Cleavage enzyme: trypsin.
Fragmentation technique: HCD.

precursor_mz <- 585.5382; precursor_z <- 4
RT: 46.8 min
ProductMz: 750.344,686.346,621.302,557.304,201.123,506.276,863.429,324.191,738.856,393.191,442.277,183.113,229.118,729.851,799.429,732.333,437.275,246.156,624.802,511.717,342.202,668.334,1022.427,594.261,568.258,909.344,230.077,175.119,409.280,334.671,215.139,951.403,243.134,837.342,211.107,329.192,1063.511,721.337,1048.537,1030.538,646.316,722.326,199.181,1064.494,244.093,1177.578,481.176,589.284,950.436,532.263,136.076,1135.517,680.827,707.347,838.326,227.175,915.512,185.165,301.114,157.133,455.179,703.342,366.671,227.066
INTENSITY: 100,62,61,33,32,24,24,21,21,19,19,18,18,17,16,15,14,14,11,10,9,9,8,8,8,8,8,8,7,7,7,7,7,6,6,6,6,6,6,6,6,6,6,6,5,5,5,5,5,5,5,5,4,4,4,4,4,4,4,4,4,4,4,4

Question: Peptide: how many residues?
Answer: The peptide has 20 residues.

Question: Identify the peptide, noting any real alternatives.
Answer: EVLLLHNNDQDNALEDLM(ox)AR, 99%

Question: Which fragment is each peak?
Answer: 175.119 y1, 246.156 y2, 393.191 y3, 506.276 y4, 621.302 y5, 750.344 y6, 863.429 y7, 229.118 b2, 342.202 b3, 1048.537 b9, 646.316 b11(2+), 703.342 b12(2+), 738.856 b13(2+), 329.192 y3-64, 442.277 y4-64, 557.304 y5-64, 686.346 y6-64, 732.333 y6-18, 366.671 y6-18(2+), 799.429 y7-64, 211.107 b2-18, 324.191 b3-18, 437.275 b4-18, 915.512 b8-18, 1030.538 b9-18, 729.851 b13-18(2+), 201.123 a2, 199.181 internal LL-28, 215.139 internal LE-28, 227.175 internal LL, 230.077 internal ND, 243.134 internal LE, 244.093 internal DQ, 301.114 internal DNA, 481.176 internal HNND